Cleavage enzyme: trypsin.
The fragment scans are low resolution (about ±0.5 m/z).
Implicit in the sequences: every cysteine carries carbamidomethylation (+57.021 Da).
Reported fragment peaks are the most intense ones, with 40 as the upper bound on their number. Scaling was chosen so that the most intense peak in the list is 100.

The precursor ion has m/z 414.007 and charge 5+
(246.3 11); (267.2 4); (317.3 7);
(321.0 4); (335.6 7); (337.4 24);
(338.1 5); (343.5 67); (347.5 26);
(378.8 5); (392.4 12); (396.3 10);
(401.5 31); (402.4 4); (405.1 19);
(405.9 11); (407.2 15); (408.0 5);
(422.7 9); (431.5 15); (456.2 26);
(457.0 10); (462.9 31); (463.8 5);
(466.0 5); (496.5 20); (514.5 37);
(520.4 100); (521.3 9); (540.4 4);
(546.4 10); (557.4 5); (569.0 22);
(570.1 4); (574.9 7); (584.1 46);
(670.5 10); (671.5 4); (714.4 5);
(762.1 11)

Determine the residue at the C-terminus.
The residue is lysine (K).

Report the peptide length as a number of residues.
Residues: 18.

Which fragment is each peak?
mz,ion
246.3,y2
317.3,y3
401.5,y7^2
514.5,y9^2
343.5,y9^3
670.5,y17^3
462.9,b8^2
520.4,b9^2
347.5,b9^3
569.0,b10^2
422.7,b11^3
762.1,b13^2
584.1,b15^3
546.4,y14^3 or b14^3

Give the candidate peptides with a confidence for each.
GKEDHEDLDPEEKNIAVK - confident